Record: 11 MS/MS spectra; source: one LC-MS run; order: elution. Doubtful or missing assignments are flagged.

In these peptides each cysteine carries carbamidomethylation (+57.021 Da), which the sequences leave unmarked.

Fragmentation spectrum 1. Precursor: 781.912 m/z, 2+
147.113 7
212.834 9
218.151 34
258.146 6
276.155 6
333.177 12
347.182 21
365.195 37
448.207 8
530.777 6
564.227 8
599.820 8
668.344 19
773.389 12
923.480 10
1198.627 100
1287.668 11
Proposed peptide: LNHPMNRPVIDEK
Certainty: very likely
Molecular formula: C67H111N21O20S; Bond coverage: 4 of 12
Fragment assignments:
147.113,y1
258.146,y2-H2O
276.155,y2
347.182,b3-H2O
365.195,b3
599.820,y10^2+
668.344,y11^2+
773.389,parent-NH3^2+
1198.627,y10
1287.668,b11

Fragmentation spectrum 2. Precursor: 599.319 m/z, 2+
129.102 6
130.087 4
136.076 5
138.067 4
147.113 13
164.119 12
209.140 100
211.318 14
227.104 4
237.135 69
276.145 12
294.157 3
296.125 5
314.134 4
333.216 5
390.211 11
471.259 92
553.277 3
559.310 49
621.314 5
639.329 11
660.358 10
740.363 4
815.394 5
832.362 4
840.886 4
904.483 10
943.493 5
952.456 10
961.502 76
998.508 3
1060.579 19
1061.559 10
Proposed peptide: HVGPFTPESVK
Certainty: near certain
Molecular formula: C55H84N14O16; Bond coverage: 8 of 10
Fragment assignments:
129.102,y1-H2O
130.087,y1-NH3
147.113,y1
209.140,a2
227.104,PE internal
237.135,b2
276.145,b3-H2O
294.157,b3
296.125,PES-H2O internal
314.134,PES internal
333.216,y3
559.310,y5
621.314,b6-H2O
639.329,b6
660.358,y6
904.483,y8
943.493,y9-H2O
952.456,b9
961.502,y9
1060.579,y10

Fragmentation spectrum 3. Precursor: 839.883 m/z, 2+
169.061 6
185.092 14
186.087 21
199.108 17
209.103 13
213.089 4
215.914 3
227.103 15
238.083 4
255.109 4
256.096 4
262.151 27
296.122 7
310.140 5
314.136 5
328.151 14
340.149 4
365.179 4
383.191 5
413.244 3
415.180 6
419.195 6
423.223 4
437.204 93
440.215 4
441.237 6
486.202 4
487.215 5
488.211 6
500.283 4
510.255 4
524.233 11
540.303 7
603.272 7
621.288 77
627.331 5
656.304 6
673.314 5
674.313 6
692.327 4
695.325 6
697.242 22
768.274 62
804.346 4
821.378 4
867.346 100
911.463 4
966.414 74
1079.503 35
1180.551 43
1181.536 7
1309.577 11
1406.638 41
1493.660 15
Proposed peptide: GQSPETLVVACCDSR
Certainty: near certain
Molecular formula: C66H111N21O26S2; Bond coverage: 10 of 14
Fragment assignments:
169.061,b2-NH3
185.092,SP internal
186.087,b2
199.108,PE-CO internal
227.103,PE internal
255.109,b3-H2O
256.096,b3-NH3
262.151,y2
296.122,SPE-H2O internal
310.140,PET-H2O internal
314.136,SPE internal
328.151,PET internal
415.180,SPET internal
441.237,PETL internal
540.303,PETLV internal
695.325,b7-H2O
697.242,y5
768.274,y6
867.346,y7
966.414,y8
1079.503,y9
1180.551,y10
1309.577,y11
1406.638,y12
1493.660,y13

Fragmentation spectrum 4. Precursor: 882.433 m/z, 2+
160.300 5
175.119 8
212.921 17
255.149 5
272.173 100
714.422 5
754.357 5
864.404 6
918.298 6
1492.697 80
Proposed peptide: (ac)-MAEAYIYDHVRTPR
Certainty: toss-up
Fragment assignments:
175.119,y1
255.149,y2-NH3
272.173,y2
1492.697,b12

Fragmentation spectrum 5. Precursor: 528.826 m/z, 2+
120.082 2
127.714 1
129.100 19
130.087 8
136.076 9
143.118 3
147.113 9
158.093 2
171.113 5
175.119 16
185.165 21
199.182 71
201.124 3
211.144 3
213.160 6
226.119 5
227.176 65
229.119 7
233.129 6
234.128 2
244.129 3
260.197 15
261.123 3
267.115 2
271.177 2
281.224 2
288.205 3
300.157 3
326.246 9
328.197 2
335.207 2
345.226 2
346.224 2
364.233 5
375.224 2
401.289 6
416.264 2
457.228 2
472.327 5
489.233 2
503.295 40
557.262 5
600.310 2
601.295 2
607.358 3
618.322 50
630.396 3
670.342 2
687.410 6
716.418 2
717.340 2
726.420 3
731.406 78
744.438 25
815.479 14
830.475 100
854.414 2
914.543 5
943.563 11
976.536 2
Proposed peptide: LLVLDSAGLR
Certainty: near certain
Molecular formula: C47H85N13O14; Bond coverage: 9 of 9
Fragment assignments:
143.118,GL-CO internal
158.093,y1-NH3
171.113,GL internal
175.119,y1
185.165,LV-CO internal
199.182,a2
201.124,LD-CO internal
213.160,LV internal
227.176,b2
229.119,LD internal
271.177,y2-NH3
288.205,y2
326.246,b3
328.197,y3-NH3
345.226,y3
416.264,y4
503.295,y5
600.310,y6-H2O
601.295,y6-NH3
618.322,y6
731.406,y7
830.475,y8
943.563,y9
Probable co-eluting peptide: DKLIHPYLDIDLK [z=3] - y1 147.113, b2 244.129, y2 260.197, y3 375.224, b5 607.358, y6 716.418, y8 976.536

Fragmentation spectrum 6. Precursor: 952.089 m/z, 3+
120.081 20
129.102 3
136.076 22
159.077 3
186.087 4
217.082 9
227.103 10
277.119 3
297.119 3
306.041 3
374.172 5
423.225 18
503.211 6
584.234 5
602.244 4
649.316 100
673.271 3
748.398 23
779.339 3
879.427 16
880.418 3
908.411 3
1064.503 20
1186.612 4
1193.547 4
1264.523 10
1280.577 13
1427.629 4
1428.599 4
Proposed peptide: ASSTDGTASSGGDLGYFSEGQMVPEFEK
Certainty: very likely
Molecular formula: C121H180N30O48S; Bond coverage: 8 of 27
Fragment assignments:
120.081,imm F
129.102,y1-H2O
136.076,imm Y
159.077,b2
186.087,GQ internal
217.082,TD internal
227.103,PE internal
277.119,EF internal
374.172,PEF internal
423.225,y3
503.211,PEFE internal
602.244,b7-H2O
649.316,y5
673.271,b8-H2O
879.427,y7
1064.503,y9
1193.547,y10
1264.523,b15
1280.577,y11

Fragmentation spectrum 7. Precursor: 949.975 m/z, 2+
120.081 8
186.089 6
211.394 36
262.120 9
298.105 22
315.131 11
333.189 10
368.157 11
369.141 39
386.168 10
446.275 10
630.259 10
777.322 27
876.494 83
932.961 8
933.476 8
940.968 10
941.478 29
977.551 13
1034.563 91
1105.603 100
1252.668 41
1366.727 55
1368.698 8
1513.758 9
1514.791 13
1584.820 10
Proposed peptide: QGEAFNFAGTPSFVIGTR
Certainty: near certain
Molecular formula: C86H127N23O26; Bond coverage: 11 of 17
Fragment assignments:
120.081,imm F
186.089,b2
262.120,FN internal
298.105,b3-NH3
315.131,b3
333.189,y3
368.157,b4-H2O
369.141,b4-NH3
386.168,b4
446.275,y4
630.259,b6-NH3
777.322,b7-NH3
876.494,y8
940.968,parent-H2O^2+
977.551,y9
1034.563,y10
1105.603,y11
1252.668,y12
1366.727,y13
1584.820,y15

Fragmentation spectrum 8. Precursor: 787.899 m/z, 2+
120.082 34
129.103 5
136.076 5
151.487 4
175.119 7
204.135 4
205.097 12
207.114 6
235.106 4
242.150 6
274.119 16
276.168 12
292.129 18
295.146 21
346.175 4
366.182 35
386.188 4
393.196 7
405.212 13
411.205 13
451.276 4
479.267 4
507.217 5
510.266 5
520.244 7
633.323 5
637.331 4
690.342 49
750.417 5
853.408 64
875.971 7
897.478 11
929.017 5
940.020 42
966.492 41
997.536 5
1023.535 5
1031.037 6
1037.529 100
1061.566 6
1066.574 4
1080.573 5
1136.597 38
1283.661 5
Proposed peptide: FGSFVALYGIDETR
Certainty: near certain
Molecular formula: C73H107N17O22; Bond coverage: 11 of 13
Fragment assignments:
120.082,imm F
136.076,imm Y
175.119,y1
205.097,b2
207.114,SF-CO internal
235.106,SF internal
274.119,b3-H2O
276.168,y2
292.129,b3
405.212,y3
510.266,y9-H2O^2+
633.323,y5
690.342,y6
853.408,y7
966.492,y8
1037.529,y9
1136.597,y10
1283.661,y11

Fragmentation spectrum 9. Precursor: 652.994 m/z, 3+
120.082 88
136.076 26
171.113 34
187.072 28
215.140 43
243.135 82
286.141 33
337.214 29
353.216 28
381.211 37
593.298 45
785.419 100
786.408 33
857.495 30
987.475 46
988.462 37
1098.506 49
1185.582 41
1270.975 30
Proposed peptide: EGVIELMPTSDGTLYGFK
Certainty: very likely
Molecular formula: C88H137N19O29S; Bond coverage: 5 of 17
Fragment assignments:
120.082,imm F
136.076,imm Y
187.072,b2
215.140,TL internal
243.135,IE internal
286.141,b3
381.211,b4-H2O
593.298,y11^2+
785.419,y7
987.475,y9
1185.582,y11

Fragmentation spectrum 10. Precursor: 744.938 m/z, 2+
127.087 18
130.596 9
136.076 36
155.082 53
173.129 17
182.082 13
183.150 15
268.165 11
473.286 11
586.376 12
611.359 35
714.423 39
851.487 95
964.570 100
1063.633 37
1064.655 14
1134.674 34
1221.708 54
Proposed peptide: GPISAVLHQLAGGLR
Certainty: near certain
Molecular formula: C66H113N21O18; Bond coverage: 9 of 14
Fragment assignments:
127.087,a2
155.082,b2
268.165,b3
473.286,y5
586.376,y6
611.359,y12^2+
714.423,y7
851.487,y8
964.570,y9
1063.633,y10
1134.674,y11
1221.708,y12

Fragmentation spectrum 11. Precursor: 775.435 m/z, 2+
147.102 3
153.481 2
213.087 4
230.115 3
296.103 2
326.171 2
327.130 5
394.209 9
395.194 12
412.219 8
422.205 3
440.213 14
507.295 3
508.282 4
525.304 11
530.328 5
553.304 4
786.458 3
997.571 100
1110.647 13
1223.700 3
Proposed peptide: GGPDLLPAAIDEILR
Certainty: very likely
Molecular formula: C69H116N18O22; Bond coverage: 4 of 14
Fragment assignments:
213.087,PD internal
326.171,PDL internal
327.130,b4
412.219,a5
422.205,b5-H2O
440.213,b5
525.304,a6
530.328,y4
553.304,b6
997.571,y9
1110.647,y10

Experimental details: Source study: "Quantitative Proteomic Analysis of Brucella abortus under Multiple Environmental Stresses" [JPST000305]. The sample was taken from Brucella abortus. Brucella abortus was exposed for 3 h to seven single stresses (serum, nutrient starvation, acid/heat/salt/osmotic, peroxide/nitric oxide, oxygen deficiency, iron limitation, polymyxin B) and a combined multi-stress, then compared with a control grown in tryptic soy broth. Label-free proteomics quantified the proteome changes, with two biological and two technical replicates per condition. Sample conditions: strain: 104-M; material: cells. The sample was digested using trypsin. Mass spectrometer: Q Exactive.